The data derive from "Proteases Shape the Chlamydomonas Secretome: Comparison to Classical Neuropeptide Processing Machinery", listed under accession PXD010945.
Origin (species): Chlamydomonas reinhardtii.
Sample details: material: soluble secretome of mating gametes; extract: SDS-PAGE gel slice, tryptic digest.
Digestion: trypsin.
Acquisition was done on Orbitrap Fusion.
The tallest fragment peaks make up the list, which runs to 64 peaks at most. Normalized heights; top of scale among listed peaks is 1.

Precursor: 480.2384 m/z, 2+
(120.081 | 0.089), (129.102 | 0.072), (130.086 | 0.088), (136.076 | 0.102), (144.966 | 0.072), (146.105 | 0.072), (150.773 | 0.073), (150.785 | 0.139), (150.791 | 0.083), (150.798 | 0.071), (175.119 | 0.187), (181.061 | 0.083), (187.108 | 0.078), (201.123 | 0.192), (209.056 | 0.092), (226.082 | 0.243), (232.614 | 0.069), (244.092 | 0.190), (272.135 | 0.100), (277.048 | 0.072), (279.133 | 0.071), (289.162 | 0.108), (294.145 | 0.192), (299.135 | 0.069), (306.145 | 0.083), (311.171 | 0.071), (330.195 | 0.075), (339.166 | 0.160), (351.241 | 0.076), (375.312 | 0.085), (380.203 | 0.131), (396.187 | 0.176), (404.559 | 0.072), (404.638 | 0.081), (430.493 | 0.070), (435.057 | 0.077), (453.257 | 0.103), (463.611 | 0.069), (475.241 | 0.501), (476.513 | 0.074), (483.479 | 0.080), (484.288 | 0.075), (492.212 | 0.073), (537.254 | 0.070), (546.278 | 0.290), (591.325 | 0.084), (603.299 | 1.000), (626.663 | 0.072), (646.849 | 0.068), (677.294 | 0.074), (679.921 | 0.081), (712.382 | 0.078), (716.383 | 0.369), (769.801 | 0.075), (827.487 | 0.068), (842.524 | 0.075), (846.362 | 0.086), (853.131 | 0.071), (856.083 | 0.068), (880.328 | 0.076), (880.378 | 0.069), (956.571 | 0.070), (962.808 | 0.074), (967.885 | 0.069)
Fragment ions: y1+ = 175.119; y2+ = 289.162; y3+ = 475.241; y4+ = 546.278; y5+ = 603.299; y6+ = 716.383; b2+ = 244.092; y2-NH3+ = 272.135; b2-H2O+ = 226.082; b3-H2O+ = 339.166; b4-H2O+ = 396.187
Candidate: ENLGAWNR (0.99)
Modifications: none; Formula: C41H62N14O13; Calculated monoisotopic mass: 958.4621 Da; Precursor error: +0.2 ppm; Matched intensity: 43%; Residues whose order the peaks leave open: E1-N2